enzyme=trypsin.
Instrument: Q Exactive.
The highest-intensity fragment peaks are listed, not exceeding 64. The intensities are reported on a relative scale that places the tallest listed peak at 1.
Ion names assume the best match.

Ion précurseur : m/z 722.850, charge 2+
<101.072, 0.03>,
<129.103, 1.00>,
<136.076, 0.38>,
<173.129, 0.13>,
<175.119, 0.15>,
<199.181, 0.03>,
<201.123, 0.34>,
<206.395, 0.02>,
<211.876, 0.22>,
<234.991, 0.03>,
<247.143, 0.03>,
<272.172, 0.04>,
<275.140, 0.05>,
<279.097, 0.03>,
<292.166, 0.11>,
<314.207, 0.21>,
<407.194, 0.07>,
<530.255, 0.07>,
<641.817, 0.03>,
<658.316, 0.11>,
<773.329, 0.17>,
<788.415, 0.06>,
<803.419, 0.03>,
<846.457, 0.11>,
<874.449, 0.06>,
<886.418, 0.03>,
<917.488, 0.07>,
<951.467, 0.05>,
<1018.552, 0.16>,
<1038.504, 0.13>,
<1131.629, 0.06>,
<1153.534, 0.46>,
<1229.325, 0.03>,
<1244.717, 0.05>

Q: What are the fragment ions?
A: 175.119 y1, 788.415 y6, 951.467 y7, 1038.504 y8, 1153.534 y9, 292.166 b2, 407.194 b3, 275.140 b2-NH3, 136.076 imm(Y)

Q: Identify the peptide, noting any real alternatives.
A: YKDSYEEEILR
Confidence: 99%

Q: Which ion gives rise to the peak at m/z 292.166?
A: m/z 292.166: b2, the first 2 residues (YK), charge 1+.

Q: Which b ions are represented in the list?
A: b2 and b3.